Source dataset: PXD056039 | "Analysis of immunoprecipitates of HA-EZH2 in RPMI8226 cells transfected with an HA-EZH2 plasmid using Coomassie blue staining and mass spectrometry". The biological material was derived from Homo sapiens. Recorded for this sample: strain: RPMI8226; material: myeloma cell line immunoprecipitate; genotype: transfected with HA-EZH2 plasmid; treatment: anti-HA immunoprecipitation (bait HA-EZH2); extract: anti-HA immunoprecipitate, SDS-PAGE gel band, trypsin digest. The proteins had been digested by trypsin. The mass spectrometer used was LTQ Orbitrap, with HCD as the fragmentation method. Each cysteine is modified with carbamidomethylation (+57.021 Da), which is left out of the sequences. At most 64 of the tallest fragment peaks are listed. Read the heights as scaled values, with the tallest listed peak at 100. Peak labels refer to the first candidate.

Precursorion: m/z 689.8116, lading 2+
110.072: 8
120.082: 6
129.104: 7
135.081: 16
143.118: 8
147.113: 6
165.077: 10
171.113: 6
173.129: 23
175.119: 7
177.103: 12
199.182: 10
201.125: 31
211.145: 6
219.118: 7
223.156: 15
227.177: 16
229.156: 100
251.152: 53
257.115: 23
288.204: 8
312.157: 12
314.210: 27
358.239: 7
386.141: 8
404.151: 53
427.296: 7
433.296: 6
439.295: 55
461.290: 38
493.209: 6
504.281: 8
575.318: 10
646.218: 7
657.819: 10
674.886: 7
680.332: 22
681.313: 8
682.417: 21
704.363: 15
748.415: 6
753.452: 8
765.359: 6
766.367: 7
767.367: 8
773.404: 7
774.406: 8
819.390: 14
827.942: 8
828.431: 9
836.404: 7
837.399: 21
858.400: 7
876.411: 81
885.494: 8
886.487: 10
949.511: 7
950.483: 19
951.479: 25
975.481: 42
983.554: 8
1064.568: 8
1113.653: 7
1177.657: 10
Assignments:
mz,ion
175.119,y1 +R
288.204,y2 +L
504.281,y4 +SE
575.318,y5 +A
704.363,y6 +E
819.390,y7 +D
876.411,y8 +G
975.481,y9 +V
257.115,b2 +[+27.9949]-DL
404.151,b3 +M[+15.9949]
858.400,y8-H2O
386.141,b3-H2O
657.819,prec-CH4SO++
Candidate peptides:
- [+27.9949]-DLM[+15.9949]VGDEASELR - moderate, 80%